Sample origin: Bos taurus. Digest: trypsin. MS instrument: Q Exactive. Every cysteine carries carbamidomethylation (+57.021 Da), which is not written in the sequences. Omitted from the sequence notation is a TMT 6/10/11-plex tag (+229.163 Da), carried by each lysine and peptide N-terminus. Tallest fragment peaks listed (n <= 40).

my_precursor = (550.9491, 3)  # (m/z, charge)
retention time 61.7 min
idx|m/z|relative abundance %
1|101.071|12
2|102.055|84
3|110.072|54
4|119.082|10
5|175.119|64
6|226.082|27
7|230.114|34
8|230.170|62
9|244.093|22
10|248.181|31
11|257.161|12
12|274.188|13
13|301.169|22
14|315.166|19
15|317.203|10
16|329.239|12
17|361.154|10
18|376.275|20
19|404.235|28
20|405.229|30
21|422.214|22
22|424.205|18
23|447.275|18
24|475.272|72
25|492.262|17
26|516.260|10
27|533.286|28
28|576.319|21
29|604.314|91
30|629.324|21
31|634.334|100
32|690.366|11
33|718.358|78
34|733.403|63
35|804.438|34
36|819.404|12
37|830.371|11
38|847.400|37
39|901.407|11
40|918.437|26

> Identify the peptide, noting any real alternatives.
SSAENEAVTQMVR, almost certain

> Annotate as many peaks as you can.
101.071: imm(Q), 102.055: imm(E), 175.119: y1, 226.082: int EN-H2O, 230.114: int TQ, 230.170: whole tag, 244.093: int EN, 257.161: y2-NH3, 274.188: y2, 317.203: b1, 361.154: int TQM, 404.235: b2, 405.229: y3, 447.275: a3, 475.272: b3, 516.260: y4-NH3, 533.286: y4, 576.319: a4, 604.314: b4, 634.334: y5, 690.366: a5, 718.358: b5, 733.403: y6, 804.438: y7, 819.404: a6, 830.371: b6-NH3, 847.400: b6, 901.407: b7-NH3, 918.437: b7

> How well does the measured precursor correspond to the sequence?
Since the calculated m/z is 550.9488, the error works out to +0.5 ppm.